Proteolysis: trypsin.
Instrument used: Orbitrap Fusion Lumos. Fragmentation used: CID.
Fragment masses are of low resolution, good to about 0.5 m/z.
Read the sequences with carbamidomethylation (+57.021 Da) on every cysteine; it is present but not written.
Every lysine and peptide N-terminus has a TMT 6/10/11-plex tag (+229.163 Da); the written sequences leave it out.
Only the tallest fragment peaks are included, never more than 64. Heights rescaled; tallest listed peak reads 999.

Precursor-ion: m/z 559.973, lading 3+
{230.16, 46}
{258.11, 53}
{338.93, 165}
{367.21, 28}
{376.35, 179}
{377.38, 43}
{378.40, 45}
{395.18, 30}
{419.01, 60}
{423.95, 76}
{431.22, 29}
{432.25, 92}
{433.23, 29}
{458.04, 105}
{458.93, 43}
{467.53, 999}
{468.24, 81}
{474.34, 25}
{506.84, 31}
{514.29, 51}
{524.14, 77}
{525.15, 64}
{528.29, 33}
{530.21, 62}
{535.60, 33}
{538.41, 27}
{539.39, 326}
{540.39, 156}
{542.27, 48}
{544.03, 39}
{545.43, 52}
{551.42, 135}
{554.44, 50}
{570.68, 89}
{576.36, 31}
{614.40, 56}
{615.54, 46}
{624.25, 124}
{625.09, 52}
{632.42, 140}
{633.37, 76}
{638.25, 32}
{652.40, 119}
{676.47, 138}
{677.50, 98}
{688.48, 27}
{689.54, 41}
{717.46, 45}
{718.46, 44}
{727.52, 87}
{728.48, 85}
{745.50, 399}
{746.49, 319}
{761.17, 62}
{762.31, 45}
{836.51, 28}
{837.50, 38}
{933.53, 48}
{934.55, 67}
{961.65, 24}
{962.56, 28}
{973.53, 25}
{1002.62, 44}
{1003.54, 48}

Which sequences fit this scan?
* SDISIPCHYK (confidence 99%)

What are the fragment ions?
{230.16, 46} unknown
{258.11, 53} unknown
{338.93, 165} y3²⁺
{367.21, 28} unknown
{376.35, 179} y1
{377.38, 43} y1 M+1
{378.40, 45} unknown
{395.18, 30} unknown
{419.01, 60} unknown
{423.95, 76} unknown
{431.22, 29} unknown
{432.25, 92} b2
{433.23, 29} b2 M+1
{458.04, 105} unknown
{458.93, 43} unknown
{467.53, 999} y5²⁺
{468.24, 81} unknown
{474.34, 25} unknown
{506.84, 31} unknown
{514.29, 51} unknown
{524.14, 77} unknown
{525.15, 64} unknown
{528.29, 33} unknown
{530.21, 62} unknown
{535.60, 33} unknown
{538.41, 27} unknown
{539.39, 326} y2
{540.39, 156} y2 M+1
{542.27, 48} unknown
{544.03, 39} unknown
{545.43, 52} b3
{551.42, 135} unknown
{554.44, 50} unknown
{570.68, 89} b8²⁺
{576.36, 31} unknown
{614.40, 56} b4-H2O
{615.54, 46} unknown
{624.25, 124} y8²⁺
{625.09, 52} unknown
{632.42, 140} b4
{633.37, 76} b4 M+1
{638.25, 32} unknown
{652.40, 119} unknown
{676.47, 138} y3
{677.50, 98} unknown
{688.48, 27} unknown
{689.54, 41} unknown
{717.46, 45} unknown
{718.46, 44} unknown
{727.52, 87} b5-H2O
{728.48, 85} unknown
{745.50, 399} b5
{746.49, 319} unknown
{761.17, 62} unknown
{762.31, 45} unknown
{836.51, 28} y4
{837.50, 38} unknown
{933.53, 48} y5
{934.55, 67} unknown
{961.65, 24} unknown
{962.56, 28} unknown
{973.53, 25} unknown
{1002.62, 44} b7
{1003.54, 48} unknown

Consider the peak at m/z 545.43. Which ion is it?
m/z 545.43 is identified as b3, representing the first 3 residues (SDI), charge 1+.